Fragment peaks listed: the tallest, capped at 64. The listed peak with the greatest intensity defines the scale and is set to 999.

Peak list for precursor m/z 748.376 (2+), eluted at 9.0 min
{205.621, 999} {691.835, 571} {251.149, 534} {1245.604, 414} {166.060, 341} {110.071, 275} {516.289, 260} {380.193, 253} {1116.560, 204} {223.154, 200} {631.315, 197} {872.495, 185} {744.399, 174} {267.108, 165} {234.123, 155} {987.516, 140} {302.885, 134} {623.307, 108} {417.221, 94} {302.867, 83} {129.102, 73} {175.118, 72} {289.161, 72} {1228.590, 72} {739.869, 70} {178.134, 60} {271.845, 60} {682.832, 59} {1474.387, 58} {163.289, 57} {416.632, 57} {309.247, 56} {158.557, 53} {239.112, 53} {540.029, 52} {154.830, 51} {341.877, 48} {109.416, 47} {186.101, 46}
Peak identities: y12 2+ (691.84) | b2 (251.15) | y11 (1245.60) | immonium H (110.07) | y5 (516.29) | b3 (380.19) | y10 (1116.56) | a2 (223.15) | y6 (631.32) | y8 (872.50) | y7 (744.40) | int HE (267.11) | y9 (987.52) | y11 2+ (623.31) | y4 (417.22) | y1 (175.12) | y3 (289.16) | y11-NH3 (1228.59) | precursor-NH3 2+ (739.87) | y12-H2O 2+ (682.83) | int HE-CO (239.11)
Best hit: IHEEDKIDVQGGR
Probability correct: 0.99
Not ruled out: -
Mods: none | Formula: C62H102N20O23 | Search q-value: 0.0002 | Organism: Mus musculus | Precursor neutral mass: 1494.737 Da | Residues whose order the peaks leave open: none

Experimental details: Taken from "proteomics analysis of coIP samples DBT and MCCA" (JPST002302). The sample was taken from Mus musculus. Cleavage enzyme: trypsin. The measurements used Q Exactive as the mass spectrometer and HCD for fragmentation.